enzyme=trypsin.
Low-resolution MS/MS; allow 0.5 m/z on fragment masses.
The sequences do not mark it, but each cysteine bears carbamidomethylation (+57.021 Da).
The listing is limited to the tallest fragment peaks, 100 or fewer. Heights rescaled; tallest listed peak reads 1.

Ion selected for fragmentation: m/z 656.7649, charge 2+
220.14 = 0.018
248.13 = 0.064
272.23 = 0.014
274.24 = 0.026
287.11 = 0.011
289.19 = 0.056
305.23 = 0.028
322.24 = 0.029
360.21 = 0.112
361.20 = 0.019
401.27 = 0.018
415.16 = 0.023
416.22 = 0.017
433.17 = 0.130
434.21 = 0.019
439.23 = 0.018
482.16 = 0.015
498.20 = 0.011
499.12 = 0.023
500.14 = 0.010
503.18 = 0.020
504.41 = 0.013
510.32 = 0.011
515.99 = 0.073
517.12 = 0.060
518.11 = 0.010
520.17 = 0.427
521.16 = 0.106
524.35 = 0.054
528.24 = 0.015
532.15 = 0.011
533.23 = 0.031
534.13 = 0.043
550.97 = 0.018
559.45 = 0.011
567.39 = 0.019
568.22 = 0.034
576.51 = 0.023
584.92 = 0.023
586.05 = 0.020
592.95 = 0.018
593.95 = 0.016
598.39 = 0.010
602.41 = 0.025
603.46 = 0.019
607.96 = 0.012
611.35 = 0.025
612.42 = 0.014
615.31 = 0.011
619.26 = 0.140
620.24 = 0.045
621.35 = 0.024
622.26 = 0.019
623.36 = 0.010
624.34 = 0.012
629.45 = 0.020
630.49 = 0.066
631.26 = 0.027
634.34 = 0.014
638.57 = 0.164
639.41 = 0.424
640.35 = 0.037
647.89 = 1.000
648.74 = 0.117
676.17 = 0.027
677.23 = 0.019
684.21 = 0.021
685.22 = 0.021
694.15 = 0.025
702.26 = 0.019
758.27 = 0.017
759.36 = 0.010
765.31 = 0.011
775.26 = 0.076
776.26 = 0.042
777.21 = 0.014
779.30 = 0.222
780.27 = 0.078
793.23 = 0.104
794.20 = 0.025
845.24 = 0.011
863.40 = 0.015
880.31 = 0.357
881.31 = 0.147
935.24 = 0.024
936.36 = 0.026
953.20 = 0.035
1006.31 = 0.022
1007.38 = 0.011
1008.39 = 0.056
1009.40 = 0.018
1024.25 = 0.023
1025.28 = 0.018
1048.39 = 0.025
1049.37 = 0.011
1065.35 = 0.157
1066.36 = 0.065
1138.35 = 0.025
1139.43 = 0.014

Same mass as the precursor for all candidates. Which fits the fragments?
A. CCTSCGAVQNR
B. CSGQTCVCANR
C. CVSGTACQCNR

B.

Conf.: 0.99
Peak labels: b2+ (248.13), y2+ (289.19), y3+ (360.21), y3+ isotope (361.20), b4-H2O+ (415.16), b4+ (433.17), b4+ isotope (434.21), y4-NH3+ (503.18), y4+ (520.17), y4+ isotope (521.16), y9++ (533.23), b5+ (534.13), y5+ (619.26), y5+ isotope (620.24), p-H2O++ (647.89), b6-H2O+ (676.17), b6+ (694.15), b7-H2O+ (775.26), y6+ (779.30), y6+ isotope (780.27), b7+ (793.23), b7+ isotope (794.20), y7+ (880.31), y7+ isotope (881.31), b8-H2O+ (935.24), b8-NH3+ (936.36), b8+ (953.20), b9-H2O+ (1006.31), y8+ (1008.39), y8+ isotope (1009.40), b9+ (1024.25), b9+ isotope (1025.28), y9-NH3+ (1048.39), y9-NH3+ isotope (1049.37), y9+ (1065.35), y9+ isotope (1066.36), b10+ (1138.35), b10+ isotope (1139.43)